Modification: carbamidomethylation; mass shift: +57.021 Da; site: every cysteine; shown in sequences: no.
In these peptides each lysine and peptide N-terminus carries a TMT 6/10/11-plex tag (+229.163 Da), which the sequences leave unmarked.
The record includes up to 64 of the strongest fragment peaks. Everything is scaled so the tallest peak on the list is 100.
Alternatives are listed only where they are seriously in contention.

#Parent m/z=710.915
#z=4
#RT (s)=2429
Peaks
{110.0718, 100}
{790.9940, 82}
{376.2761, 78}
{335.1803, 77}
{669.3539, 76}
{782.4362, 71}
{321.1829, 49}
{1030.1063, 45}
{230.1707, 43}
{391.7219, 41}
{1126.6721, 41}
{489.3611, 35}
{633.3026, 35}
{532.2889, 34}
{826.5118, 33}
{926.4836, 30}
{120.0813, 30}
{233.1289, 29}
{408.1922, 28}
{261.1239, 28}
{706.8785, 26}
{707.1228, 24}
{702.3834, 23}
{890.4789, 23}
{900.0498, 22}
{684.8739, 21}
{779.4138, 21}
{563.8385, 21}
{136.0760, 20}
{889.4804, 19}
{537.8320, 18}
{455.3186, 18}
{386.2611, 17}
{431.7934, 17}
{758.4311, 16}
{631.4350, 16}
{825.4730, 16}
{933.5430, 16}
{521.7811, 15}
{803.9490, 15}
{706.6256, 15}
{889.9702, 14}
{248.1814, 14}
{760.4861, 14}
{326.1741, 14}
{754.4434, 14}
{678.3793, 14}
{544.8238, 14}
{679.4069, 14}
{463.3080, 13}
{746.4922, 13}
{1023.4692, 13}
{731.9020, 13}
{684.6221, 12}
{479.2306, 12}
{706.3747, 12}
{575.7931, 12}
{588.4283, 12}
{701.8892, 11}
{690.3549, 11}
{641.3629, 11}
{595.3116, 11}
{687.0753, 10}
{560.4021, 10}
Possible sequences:
1. SQSHLPYFAPKPPADSAVIK | almost certain
PTMs: only the fixed ones
Formula: C124[13C]12H213N28[15N]3O34
Matched intensity: 65%
Bond coverage: 11 of 19
From protein: Pleckstrin homology domain containing A1 (Plekha1, A0A8I5ZUX8)
Protein positions: 206-225
Species: Rattus norvegicus
Precursor neutral mass: 2839.631 Da
Order taken from the database: S1-S3, P6-Y7, P10-K11, P12-D15, S16-A17
Matched peaks: 376.28 is y1; 489.36 is y2; 588.43 is y3; 746.49 is y5; 1126.67 is y9; 563.84 is y9++; 790.99 is y11++; 826.51 is y12++; 900.05 is y13++; 1030.11 is y15++; 687.08 is y15+++; 532.29 is b3; 669.35 is b4; 335.18 is b4++; 782.44 is b5; 391.72 is b5++; 521.78 is b7++; 595.31 is b8++; 326.17 is b4-H2O++; 641.36 is a4; 754.44 is a5; 233.13 is int(PY-CO); 261.12 is int(PY); 408.19 is int(PYF); 455.32 is int(PK); 479.23 is int(PYFA); 933.54 is int(PYFAPK); 110.07 is imm. H; 120.08 is imm. F; 136.08 is imm. Y; 230.17 is tag ion

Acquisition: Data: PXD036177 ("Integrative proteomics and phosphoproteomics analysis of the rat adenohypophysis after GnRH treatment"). organism=Rattus norvegicus. Sample details: material: adenohypophysis; multiplexed conditions: negative control and GnRH (gonadorelin) treated. Digestion was done with trypsin. The peptide ions were fragmented by HCD; the mass spectrometer was Q Exactive HF.